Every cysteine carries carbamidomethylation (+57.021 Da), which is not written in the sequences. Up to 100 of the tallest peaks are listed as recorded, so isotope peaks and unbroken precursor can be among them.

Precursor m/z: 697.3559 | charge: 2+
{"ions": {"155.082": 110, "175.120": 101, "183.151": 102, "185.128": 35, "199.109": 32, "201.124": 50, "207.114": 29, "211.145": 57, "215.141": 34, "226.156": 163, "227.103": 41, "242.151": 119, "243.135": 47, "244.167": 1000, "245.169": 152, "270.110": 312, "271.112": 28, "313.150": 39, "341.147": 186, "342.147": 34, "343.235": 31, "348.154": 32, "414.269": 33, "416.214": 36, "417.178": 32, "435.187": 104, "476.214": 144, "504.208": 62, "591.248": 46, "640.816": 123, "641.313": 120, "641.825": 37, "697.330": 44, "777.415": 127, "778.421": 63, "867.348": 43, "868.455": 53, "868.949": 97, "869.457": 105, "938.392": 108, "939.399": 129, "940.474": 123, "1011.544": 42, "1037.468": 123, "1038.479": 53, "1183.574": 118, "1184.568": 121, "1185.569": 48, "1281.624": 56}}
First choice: IPGDAYSFEAVPK, probability 99%
Modified residues: none
Precursor mass error: +3.4 ppm
Bond coverage: 7 of 12
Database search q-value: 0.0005
From protein: Chlorophyll a-b binding protein, chloroplastic (THAPSDRAFT_bd1160, B8LE60)
Location: 26-38
Observed mass: 1392.697 Da
Annotation:
y2: 244.167
internal PGD: 270.110
internal PGDA: 341.147
y2-H2O: 226.156
y2 13C: 245.169
y7: 777.415
y12++: 640.816
y8: 940.474
y11 13C: 1184.568
y12++ 13C: 641.313
y11: 1183.574
internal PG: 155.082
internal SFEA: 435.187
a2: 183.151
y7 13C: 778.421
internal PGDAY: 504.208
b2: 211.145
y11 13C2: 1185.569
internal PGDA 13C: 342.147
y4: 414.269
internal FEA: 348.154
y3: 343.235
internal PGD 13C: 271.112

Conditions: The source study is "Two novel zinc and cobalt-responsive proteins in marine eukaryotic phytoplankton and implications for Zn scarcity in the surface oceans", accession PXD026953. Log-phase biomass pooled from duplicate cultures; SDS/HEPES lysis, DTT/iodoacetamide, magnetic bead (SP3-like) cleanup, overnight trypsin digestion; reverse-phase LC-MS/MS on a Q Exactive, technical triplicate injections, spectral counting. Recorded for this sample: organism: Thalassiosira pseudonana; strain: CCMP1335; material: whole cells; treatment: cobalt added (no zinc); time: log phase; medium: EDTA-buffered trace metal seawater medium. Digestion protease: trypsin. The instrument in this experiment was Q Exactive.